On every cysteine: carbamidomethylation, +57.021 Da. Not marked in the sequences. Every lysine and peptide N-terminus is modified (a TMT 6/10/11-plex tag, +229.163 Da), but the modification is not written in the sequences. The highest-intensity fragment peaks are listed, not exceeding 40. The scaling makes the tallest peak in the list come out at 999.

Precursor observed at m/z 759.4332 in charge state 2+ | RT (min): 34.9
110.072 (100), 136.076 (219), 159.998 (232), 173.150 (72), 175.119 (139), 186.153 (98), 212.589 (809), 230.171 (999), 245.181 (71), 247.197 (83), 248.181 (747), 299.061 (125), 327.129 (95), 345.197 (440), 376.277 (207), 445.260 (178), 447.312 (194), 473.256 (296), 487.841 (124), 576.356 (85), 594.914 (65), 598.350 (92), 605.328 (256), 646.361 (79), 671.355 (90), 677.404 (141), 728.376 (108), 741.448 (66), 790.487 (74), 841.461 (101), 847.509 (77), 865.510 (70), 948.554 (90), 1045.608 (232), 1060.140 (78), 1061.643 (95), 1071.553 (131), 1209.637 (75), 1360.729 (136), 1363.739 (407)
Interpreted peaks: y1 at 376.277; y2 at 447.312; y3 at 576.356; y4 at 677.404; y5 at 790.487; y6 at 847.509; y7 at 948.554; y8 at 1045.608; b1 at 345.197; b2 at 473.256; b4 at 671.355; b5 at 728.376; b6 at 841.461; b8 at 1071.553; a2 at 445.260; intact tag at 230.171
Interpretation: DQPTGLTEAK
Conf.: almost certain, 99%
PTMs: only the fixed ones | Molecular formula: C60[13C]8H114N14[15N]2O22 | Theoretical neutral mass: 1516.8503 Da | Mass error: +1.0 ppm | Share of listed intensity explained: 44% | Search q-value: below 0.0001 | Source protein: Isoleucine--tRNA ligase (ileS, Q5N1G1) | Species: Synechococcus sp. | Neutral mass: 1516.852 Da | Order taken from the database: none

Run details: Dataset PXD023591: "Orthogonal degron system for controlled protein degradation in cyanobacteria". Source organism: Synechococcus elongatus PCC 7942 = FACHB-805. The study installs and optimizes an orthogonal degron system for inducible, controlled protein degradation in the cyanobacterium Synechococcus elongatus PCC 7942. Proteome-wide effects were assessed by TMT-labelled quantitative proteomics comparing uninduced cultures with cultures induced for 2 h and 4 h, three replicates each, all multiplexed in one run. Sample details: strain: PCC 7942; method: TMT labelling, nanoLC-MS/MS Q Exactive HF-X, HCD DDA; mixed conditions: uninduced, 2 h induced, 4 h induced degron system (3 replicates each). Protease: trypsin.